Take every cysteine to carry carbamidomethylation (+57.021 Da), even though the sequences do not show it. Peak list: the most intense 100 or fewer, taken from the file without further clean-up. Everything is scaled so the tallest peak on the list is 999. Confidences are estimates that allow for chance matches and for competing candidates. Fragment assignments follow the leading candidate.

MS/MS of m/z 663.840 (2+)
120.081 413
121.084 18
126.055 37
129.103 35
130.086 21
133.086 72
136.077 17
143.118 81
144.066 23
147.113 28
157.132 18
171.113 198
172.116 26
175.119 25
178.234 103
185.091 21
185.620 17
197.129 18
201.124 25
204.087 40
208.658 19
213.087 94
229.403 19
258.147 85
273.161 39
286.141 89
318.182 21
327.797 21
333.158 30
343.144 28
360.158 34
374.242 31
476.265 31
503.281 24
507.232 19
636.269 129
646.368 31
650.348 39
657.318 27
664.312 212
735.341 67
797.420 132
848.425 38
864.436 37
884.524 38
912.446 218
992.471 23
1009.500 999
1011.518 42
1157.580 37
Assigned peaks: 147.113 y1, 374.242 y3, 503.281 y4, 650.348 y5, 797.420 y6, 912.446 y7, 1009.500 y8, 171.113 b2, 318.182 b3, 129.103 y1-H2O, 130.086 y1-NH3, 258.147 y2-NH3, 992.471 y8-NH3, 143.118 a2, 185.091 int. PD-CO, 213.087 int. PD, 360.158 int. FPD, 636.269 int. PDFFE, 120.081 imm(F), 121.084 imm(F) M+1, 172.116 b2 M+1
Best match: VAFPDFFEVQK
Est. probability: 99%
PTMs: none; Formula: C65H91N13O17; Monoisotopic mass: 1325.6656 Da; Matched intensity: 69%; Precursor neutral mass: 1325.665 Da; Residues whose order the peaks leave open: V1-A2, V9-Q10

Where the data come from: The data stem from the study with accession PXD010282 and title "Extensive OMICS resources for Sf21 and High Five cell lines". Organisms in this study: Spodoptera frugiperda and Trichoplusia ni. Sample details: strain: High Five; material: cells; extract: tryptic peptides, high pH reversed-phase prefractionated; method: MaxQuant Andromeda peak list, HCD FTMS. Proteolysis was carried out with trypsin. Where isotope peaks gave a fragment's charge, it was converted to its singly charged m/z.